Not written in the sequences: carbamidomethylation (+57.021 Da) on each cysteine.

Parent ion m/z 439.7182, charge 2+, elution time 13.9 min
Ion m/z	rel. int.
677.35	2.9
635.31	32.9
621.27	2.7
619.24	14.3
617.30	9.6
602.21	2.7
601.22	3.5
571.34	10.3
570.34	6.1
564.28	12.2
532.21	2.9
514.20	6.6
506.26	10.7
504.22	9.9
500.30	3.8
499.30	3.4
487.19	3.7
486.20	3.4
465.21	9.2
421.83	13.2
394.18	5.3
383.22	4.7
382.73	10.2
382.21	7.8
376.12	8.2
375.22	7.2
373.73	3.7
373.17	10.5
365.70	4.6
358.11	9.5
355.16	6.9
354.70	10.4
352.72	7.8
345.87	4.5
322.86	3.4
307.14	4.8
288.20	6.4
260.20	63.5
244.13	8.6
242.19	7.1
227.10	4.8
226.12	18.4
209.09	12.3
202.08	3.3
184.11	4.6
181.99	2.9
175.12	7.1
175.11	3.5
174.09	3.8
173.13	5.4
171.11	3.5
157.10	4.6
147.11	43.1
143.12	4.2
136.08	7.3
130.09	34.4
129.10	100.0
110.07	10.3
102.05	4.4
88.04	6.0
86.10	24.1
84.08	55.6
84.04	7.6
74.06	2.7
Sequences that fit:
  DKEMDLK - 99%
Modified residues: none; Theoretical neutral mass: 877.4215 Da; Matched intensity: 71%; Bond coverage: 6 of 6; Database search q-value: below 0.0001; Residues whose order the peaks leave open: none
Fragment ions: imm E-H2O = 84.04, imm K-NH3 = 84.08, imm L/I = 86.10, a1+ = 88.04, imm E = 102.05, y1-H2O+ = 129.10, y1-NH3+ = 130.09, y1+ = 147.11, b2-H2O+ = 226.12, b2-NH3+ = 227.10, y2-H2O+ = 242.19, b2+ = 244.13, y2+ = 260.20, b3-H2O+ = 355.16, internal EMD-H2O = 358.11, b3+ = 373.17, y3+ = 375.22, internal EMD = 376.12, y6++ = 382.21, b4-H2O+ = 486.20, b4-NH3+ = 487.19, b4+ = 504.22, y4+ = 506.26, b5-H2O+ = 601.22, b5-NH3+ = 602.21, y5-H2O+ = 617.30, b5+ = 619.24, y5+ = 635.31

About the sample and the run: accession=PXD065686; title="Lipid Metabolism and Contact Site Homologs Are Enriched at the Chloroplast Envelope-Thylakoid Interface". The sample comes from Lathyrus oleraceus. Proteins were subjected to digestion with trypsin. The measurements were made on Orbitrap Eclipse.